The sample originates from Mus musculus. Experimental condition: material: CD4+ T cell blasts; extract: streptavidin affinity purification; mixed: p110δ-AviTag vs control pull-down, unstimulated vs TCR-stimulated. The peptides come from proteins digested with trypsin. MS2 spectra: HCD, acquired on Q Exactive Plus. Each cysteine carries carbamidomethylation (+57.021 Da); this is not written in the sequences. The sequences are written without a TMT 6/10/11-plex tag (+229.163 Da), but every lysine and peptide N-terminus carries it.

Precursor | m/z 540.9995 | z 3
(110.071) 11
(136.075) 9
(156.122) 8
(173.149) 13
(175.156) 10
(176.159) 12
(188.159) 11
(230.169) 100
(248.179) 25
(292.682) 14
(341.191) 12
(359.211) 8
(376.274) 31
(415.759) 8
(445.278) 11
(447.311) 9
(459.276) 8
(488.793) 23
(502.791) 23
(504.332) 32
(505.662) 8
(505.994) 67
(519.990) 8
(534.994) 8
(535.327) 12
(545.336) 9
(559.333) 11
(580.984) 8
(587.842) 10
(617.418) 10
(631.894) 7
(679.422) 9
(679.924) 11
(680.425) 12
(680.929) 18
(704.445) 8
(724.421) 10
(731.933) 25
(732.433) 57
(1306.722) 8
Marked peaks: 376.274: y1 +K; 447.311: y2 +A; 504.332: y3 +G; 617.418: y4 +L; 704.445: y5 +S; 631.894: y8²⁺ +KNS; 359.211: b1 +E; 415.759: b3²⁺ +KN; 459.276: b4²⁺ +S; 502.791: b5²⁺ +S; 559.333: b6²⁺ +L; 587.842: b7²⁺ +G; 534.994: prec-H2O³⁺; 535.327: prec-NH3³⁺; 230.169: cleaved tag
Suggested sequence: EKNSSLGAK - almost certain
Formula: C62[13C]12H128N15[15N]3O21
Precursor mass error: -3.0 ppm
Cleavages seen: 7 of 8
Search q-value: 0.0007
From protein: Guanylate-binding protein 7 (Gbp7, Q91Z40)
Protein positions: 587-595
Taxon: Mus musculus
Measured neutral mass: 1619.977 Da
Order not shown by the fragments: K2-N3